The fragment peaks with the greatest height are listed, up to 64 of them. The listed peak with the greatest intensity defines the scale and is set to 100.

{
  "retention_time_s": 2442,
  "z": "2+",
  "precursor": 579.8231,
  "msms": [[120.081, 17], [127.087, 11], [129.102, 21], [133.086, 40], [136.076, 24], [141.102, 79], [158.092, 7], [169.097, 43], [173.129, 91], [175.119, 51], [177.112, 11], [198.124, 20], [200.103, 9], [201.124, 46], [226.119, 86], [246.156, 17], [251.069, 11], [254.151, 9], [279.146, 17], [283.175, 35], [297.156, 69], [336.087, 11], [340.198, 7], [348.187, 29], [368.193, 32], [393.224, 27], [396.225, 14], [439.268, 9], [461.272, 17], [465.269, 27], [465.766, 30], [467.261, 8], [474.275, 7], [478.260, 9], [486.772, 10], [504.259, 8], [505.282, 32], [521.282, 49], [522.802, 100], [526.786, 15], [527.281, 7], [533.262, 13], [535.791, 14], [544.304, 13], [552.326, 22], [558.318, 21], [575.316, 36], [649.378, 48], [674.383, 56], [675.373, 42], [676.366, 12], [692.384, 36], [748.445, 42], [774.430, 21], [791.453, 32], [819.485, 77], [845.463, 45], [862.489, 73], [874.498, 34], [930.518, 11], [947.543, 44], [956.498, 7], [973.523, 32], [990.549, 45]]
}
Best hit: APQAVK(carb)QFAR
Match confidence: fairly high
Could also be: none close
PTMs: carbamylation on K6 | Formula: C51H83N17O14 | Calculated mass: 1157.6305 Da | Precursor error: +1.0 ppm | Source protein: Isocitrate dehydrogenase [NADP] (icd, A0A918Q1U2) | Protein positions: 150-159 | Protein's organism: Echinicola pacifica
Peaks accounted for: 120.081 -> immonium F; 141.102 -> a2; 158.092 -> y1-NH3; 169.097 -> b2; 175.119 -> y1; 246.156 -> y2; 279.146 -> b3-H2O; 297.156 -> b3; 340.198 -> a4; 368.193 -> b4; 393.224 -> y3; 396.225 -> int(PQAV); 439.268 -> a5; 467.261 -> b5; 504.259 -> y4-NH3; 521.282 -> y4; 535.791 -> y9-NH3++; 544.304 -> y9++; 692.384 -> y5; 774.430 -> y6-NH3; 791.453 -> y6; 845.463 -> y7-NH3; 862.489 -> y7; 973.523 -> y8-NH3; 990.549 -> y8

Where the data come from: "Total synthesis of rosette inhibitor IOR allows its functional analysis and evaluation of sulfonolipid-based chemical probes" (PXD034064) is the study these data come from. The sample was digested using trypsin.